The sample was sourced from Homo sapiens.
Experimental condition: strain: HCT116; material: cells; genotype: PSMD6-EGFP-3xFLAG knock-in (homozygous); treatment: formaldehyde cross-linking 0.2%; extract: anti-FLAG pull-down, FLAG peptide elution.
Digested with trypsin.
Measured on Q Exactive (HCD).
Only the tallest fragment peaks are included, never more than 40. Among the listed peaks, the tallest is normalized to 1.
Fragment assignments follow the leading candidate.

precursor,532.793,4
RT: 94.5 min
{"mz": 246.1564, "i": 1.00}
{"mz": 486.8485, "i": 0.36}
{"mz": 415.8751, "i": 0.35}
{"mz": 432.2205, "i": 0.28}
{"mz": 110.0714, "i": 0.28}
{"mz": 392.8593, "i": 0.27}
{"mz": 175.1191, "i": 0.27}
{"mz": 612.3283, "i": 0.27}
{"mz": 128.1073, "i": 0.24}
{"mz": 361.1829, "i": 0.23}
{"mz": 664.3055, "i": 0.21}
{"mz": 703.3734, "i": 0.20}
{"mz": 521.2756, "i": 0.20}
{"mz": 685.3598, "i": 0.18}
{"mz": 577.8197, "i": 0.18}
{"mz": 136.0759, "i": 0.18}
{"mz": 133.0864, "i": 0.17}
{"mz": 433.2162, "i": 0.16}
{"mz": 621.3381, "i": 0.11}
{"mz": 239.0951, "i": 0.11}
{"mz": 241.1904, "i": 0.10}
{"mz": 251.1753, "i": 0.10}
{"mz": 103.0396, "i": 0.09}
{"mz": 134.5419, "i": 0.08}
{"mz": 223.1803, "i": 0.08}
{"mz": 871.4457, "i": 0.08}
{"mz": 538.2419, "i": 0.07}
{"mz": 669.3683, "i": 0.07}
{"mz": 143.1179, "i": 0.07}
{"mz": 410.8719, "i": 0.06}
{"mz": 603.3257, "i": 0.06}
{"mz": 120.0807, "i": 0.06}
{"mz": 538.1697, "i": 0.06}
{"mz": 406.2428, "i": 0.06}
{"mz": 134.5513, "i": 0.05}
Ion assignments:
imm(H)	110.0714
a1	128.1073
y1	175.1191
a2	241.1904
y2	246.1564
b2-H2O	251.1753
y3	361.1829
b3	406.2428
y4	432.2205
b9++	521.2756
b10++	577.8197
b11-H2O++	612.3283
b11++	621.3381
b12-NH3++	669.3683
y7-H2O	685.3598
y7	703.3734
b7	871.4457
Possible peptides:
  [Acetyl]-ILHVDNHIGISIAGLTADAR (0.85)
Elemental formula: C93H154N28O29 | Matched intensity: 61% | Bond coverage: 10 of 19 | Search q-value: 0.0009 | Protein match: Proteasome subunit alpha type-1 (PSMA1, P25786) | Location: 63-82 | Protein's organism: Homo sapiens | Order taken from the database: I1-H3, V4-H7, I8-G9, I12-A13, G14-T16